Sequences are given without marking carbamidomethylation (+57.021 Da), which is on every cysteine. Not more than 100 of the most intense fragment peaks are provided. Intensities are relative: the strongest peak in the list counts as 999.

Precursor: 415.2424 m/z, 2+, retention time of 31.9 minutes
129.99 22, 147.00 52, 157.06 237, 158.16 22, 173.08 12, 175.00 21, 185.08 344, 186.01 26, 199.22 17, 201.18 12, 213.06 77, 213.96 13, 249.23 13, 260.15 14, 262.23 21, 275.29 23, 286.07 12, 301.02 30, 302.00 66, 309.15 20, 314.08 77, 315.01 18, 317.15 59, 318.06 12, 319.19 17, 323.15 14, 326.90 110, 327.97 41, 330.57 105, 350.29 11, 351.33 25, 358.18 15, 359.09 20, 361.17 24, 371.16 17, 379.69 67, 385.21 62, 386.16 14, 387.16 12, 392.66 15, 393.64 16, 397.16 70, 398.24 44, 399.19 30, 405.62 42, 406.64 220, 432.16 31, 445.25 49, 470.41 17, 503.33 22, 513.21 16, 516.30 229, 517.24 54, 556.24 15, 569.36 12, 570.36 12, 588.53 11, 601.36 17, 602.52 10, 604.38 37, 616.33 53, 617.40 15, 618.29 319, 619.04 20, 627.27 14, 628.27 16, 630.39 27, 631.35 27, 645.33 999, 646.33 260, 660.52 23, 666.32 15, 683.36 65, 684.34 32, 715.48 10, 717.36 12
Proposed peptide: ALEAQGIK [very high, 99%]
PTMs: none
Theoretical neutral mass: 828.4705 Da
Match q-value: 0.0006
Protein match: Phosphoglucosamine mutase (glmM, A0A7V9Z8Z9)
Ions assigned: y1 (147.00), a2 (157.06), b2 (185.08), b3 (314.08), y3 (317.15), y7^2+ (379.69), b4 (385.21), b4 M+1 (386.16), y4 (445.25), y5 (516.30), y5 M+1 (517.24), y6 (645.33), y6 M+1 (646.33), b7 (683.36), b7 M+1 (684.34)

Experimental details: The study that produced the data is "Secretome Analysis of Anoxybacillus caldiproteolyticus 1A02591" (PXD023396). organism=Thermaerobacillus caldiproteolyticus. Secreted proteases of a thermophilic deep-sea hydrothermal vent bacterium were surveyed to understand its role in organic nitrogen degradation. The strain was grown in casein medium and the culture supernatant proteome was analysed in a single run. Sample conditions: strain: 1A02591; material: culture supernatant (secretome); medium: casein medium (0.3% casein, 0.2% yeast extract, artificial seawater, pH 7.5); time: 12 h growth at 55°C; extract: TCA/acetone precipitated proteins, trypsin digest; genome: JAEILW000000000. The protein sample was treated with trypsin for digestion. MS instrument: LTQ Orbitrap Elite | fragmentation: CID. Fragment tolerance: 0.5 m/z.